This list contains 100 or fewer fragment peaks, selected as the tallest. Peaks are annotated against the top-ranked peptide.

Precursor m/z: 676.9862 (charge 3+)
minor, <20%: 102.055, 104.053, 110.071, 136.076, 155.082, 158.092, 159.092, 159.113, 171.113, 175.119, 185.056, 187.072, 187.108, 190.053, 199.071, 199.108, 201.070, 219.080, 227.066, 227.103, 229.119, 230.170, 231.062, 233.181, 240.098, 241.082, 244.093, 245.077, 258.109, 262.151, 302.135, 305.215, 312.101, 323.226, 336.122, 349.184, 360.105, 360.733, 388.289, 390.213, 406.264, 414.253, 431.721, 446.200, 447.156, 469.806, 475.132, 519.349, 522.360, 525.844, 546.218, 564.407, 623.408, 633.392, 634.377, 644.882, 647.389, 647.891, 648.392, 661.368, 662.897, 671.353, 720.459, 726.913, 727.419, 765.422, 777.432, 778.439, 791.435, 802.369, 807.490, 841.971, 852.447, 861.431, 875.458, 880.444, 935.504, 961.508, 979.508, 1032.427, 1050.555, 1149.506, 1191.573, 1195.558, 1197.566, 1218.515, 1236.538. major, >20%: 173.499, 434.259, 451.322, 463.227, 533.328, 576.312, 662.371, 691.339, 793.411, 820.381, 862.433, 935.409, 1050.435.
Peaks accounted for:
- 175.119: y1
- 262.151: y2
- 349.184: y3
- 463.227: y4
- 576.312: y5
- 691.339: y6
- 820.381: y7
- 935.409: y8
- 1050.435: y9
- 1149.506: y10
- 1236.538: y11
- 434.259: b1
- 533.328: b2
- 662.371: b3
- 793.411: b4
- 880.444: b5
- 979.508: b6
- 158.092: y1-NH3
- 446.200: y4-NH3
- 802.369: y7-H2O
- 1032.427: y9-H2O
- 862.433: b5-H2O
- 961.508: b6-H2O
- 406.264: a1
- 634.377: a3
- 852.447: a5
- 159.113: int SV-CO
- 187.108: int SV
- 201.070: int MS-H2O
- 219.080: int MS
- 227.066: int DE-H2O
- 229.119: int VE
- 231.062: int DD
- 245.077: int DE
- 302.135: int SVD
- 360.105: int DDE
- 475.132: int DDED
- 102.055: imm. E
- 104.053: imm. M
- 305.215: tag ion
Suggested sequence: [TMTpro]-EVEMSVDDEDINSSR, probability 99%
Calculated monoisotopic mass: 2027.9278 Da | Precursor mass error: +4.4 ppm | Intensity explained: 64% | Bond coverage: 14 of 14 | Species: Mus musculus | Order not fixed by the main ion series: none

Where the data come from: Species of origin: Mus musculus. Enzyme: trypsin. Setup: Orbitrap Fusion, HCD.